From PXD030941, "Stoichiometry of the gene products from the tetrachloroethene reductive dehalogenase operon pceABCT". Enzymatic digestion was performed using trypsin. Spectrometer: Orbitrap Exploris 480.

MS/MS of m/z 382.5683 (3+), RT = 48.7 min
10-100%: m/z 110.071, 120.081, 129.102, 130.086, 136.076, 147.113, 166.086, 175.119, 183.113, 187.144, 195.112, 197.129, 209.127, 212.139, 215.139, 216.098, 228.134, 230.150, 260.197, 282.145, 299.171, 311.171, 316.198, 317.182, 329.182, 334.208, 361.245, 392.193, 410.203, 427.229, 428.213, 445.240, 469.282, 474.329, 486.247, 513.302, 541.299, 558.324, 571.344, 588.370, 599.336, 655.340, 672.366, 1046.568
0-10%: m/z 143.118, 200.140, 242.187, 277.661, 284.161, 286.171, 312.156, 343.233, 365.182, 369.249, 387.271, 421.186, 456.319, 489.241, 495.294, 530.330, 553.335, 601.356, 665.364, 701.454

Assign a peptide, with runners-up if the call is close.
1) KTSQLNLTLK (99%)

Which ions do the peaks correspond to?
129.102 y1-H2O | 130.086 y1-NH3 | 147.113 y1 | 187.144 internal LT-CO | 197.129 internal LT-H2O | 200.140 internal LN-CO | 212.139 b2-H2O | 215.139 internal LT | 216.098 internal SQ | 228.134 internal LN | 230.150 b2 | 242.187 y2-H2O | 260.197 y2 | 299.171 b3-H2O | 311.171 internal SQL-H2O | 317.182 b3 | 329.182 internal SQL | 343.233 y3-H2O | 361.245 y3 | 427.229 b4-H2O | 428.213 b4-NH3 | 445.240 b4 | 456.319 y4-H2O | 474.329 y4 | 530.330 a5 | 541.299 b5-NH3 | 558.324 b5 | 571.344 y5-NH3 | 588.370 y5 | 655.340 b6-NH3 | 672.366 b6 | 701.454 y6

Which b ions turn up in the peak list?
b2, b3, b4, b5 and b6.

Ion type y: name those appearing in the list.
y1, y2, y3, y4, y5 and y6.

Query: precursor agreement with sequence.
Since the calculated m/z is 382.5678, the error works out to +1.3 ppm.